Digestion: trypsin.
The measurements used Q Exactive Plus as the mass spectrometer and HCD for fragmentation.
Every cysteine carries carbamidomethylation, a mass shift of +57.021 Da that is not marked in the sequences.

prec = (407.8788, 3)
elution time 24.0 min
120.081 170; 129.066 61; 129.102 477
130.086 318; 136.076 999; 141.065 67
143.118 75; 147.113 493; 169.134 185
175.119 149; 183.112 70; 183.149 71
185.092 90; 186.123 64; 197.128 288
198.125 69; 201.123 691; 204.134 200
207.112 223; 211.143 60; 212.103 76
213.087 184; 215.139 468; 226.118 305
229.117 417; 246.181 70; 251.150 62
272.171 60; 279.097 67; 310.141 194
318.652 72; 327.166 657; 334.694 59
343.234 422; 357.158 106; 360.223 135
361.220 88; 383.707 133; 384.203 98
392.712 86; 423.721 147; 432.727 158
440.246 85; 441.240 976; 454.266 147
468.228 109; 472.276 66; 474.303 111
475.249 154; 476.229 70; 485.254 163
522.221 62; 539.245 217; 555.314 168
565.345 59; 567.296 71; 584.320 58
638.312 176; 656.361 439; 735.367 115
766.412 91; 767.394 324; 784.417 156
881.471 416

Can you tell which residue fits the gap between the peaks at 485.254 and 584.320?
The spacing comes out at 99.066. That corresponds to valine (V), residue mass 99.068.

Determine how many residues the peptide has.
Length: 11 residues.

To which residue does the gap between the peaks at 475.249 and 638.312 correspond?
The gap comes to 163.063. The residue that fits is tyrosine (Y), residue mass 163.063.

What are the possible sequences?
KCPVVYDGVGK [confident, 99%]

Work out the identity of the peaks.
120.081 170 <unknown>; 129.066 61 <unknown>; 129.102 477 <y1-H2O>
130.086 318 <y1-NH3>; 136.076 999 <Imm-Y>; 141.065 67 <unknown>
143.118 75 <unknown>; 147.113 493 <y1>; 169.134 185 <unknown>
175.119 149 <unknown>; 183.112 70 <unknown>; 183.149 71 <unknown>
185.092 90 <unknown>; 186.123 64 <y2-H2O>; 197.128 288 <unknown>
198.125 69 <unknown>; 201.123 691 <unknown>; 204.134 200 <y2>
207.112 223 <unknown>; 211.143 60 <unknown>; 212.103 76 <unknown>
213.087 184 <unknown>; 215.139 468 <unknown>; 226.118 305 <unknown>
229.117 417 <unknown>; 246.181 70 <unknown>; 251.150 62 <unknown>
272.171 60 <unknown>; 279.097 67 <unknown>; 310.141 194 <unknown>
318.652 72 <unknown>; 327.166 657 <unknown>; 334.694 59 <unknown>
343.234 422 <unknown>; 357.158 106 <internal CPV>; 360.223 135 <y4>
361.220 88 <unknown>; 383.707 133 <unknown>; 384.203 98 <unknown>
392.712 86 <unknown>; 423.721 147 <unknown>; 432.727 158 <unknown>
440.246 85 <unknown>; 441.240 976 <unknown>; 454.266 147 <unknown>
468.228 109 <b4-NH3>; 472.276 66 <unknown>; 474.303 111 <unknown>
475.249 154 <y5>; 476.229 70 <unknown>; 485.254 163 <b4>
522.221 62 <unknown>; 539.245 217 <unknown>; 555.314 168 <unknown>
565.345 59 <unknown>; 567.296 71 <b5-NH3>; 584.320 58 <b5>
638.312 176 <y6>; 656.361 439 <unknown>; 735.367 115 <unknown>
766.412 91 <unknown>; 767.394 324 <unknown>; 784.417 156 <unknown>
881.471 416 <unknown>

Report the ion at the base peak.
The peak at m/z 136.076 belongs to Imm-Y, i.e. the immonium ion of tyrosine.